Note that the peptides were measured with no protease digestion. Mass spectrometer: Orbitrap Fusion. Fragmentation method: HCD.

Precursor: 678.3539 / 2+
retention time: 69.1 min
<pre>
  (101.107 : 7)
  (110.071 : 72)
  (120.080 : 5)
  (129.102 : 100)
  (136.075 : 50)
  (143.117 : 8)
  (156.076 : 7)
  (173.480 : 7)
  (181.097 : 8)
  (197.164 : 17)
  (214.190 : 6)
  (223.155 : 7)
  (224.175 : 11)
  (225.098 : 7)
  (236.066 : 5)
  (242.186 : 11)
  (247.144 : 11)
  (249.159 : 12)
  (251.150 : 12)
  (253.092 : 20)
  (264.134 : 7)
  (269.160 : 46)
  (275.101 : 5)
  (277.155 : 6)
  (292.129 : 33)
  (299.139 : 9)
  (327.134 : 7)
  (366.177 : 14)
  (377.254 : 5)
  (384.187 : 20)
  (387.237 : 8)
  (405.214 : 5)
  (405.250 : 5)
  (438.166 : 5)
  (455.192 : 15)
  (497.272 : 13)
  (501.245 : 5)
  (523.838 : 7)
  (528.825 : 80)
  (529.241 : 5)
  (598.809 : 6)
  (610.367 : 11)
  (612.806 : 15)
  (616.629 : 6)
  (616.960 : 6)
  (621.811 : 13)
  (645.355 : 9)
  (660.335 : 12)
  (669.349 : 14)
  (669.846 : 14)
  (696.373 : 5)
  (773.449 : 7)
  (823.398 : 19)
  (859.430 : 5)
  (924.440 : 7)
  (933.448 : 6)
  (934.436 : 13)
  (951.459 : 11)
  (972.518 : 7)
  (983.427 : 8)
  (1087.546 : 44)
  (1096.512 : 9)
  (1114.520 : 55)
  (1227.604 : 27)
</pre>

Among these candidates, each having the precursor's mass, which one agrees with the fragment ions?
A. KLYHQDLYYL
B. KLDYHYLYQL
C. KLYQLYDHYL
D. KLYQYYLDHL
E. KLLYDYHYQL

Best fit: D
Matched b and y ions per candidate: 6 for A, 4 for B, 7 for C, 15 for D and 4 for E.

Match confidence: high, 99%
What each peak is:
a1 101.107
immonium H 110.071
immonium Y 136.075
a2 214.190
b2-H2O 224.175
int. DH-CO 225.098
b2 242.186
int. LY-CO 249.159
y2-H2O 251.150
int. DH 253.092
int. YQ-CO 264.134
y2 269.160
int. LY 277.155
int. YQ 292.129
int. YY-CO 299.139
int. YY 327.134
y3-H2O 366.177
a3 377.254
y3 384.187
b3-H2O 387.237
int. LYQ 405.214
b3 405.250
int. YQY 455.192
y4 497.272
int. YLDH 529.241
b9++ 612.806
y5 660.335
precursor-H2O++ 669.349
precursor-NH3++ 669.846
b5 696.373
y6 823.398
b6 859.430
y7-H2O 933.448
y7-NH3 934.436
y7 951.459
b7 972.518
b8 1087.546
y8-H2O 1096.512
y8 1114.520
y9 1227.604